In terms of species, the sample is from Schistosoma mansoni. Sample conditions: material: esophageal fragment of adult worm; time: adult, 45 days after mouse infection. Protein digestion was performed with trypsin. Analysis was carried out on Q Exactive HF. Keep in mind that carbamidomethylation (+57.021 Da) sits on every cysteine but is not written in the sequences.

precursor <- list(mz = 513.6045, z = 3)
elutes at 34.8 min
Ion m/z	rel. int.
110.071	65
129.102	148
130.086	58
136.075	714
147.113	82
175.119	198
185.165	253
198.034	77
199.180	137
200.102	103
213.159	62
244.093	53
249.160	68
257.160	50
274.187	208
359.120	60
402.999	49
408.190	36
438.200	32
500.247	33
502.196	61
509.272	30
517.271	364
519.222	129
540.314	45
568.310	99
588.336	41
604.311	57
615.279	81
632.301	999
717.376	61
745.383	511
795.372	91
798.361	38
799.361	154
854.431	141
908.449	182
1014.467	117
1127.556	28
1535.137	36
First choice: VIAQICHESGPSLK
Confidence: 0.99
Chemical formula: C66H111N19O21S
Calculated monoisotopic mass: 1537.7923 Da
Mass error: -0.4 ppm
Backbone bonds with an ion: 7 of 13
Identified fragments:
147.113 → y1
588.336 → y6
717.376 → y7
854.431 → y8
1014.467 → y9
1127.556 → y10
213.159 → b2
129.102 → y1-H2O
130.086 → y1-NH3
185.165 → a2
110.071 → H immonium
Probable co-eluting peptide: KM(+15.99)DQIYIDNEVR (3+), giving y1 175.119, y2 274.187, y4 517.271, b4 519.222, b5 632.301, y6 745.383, b6 795.372, b7 908.449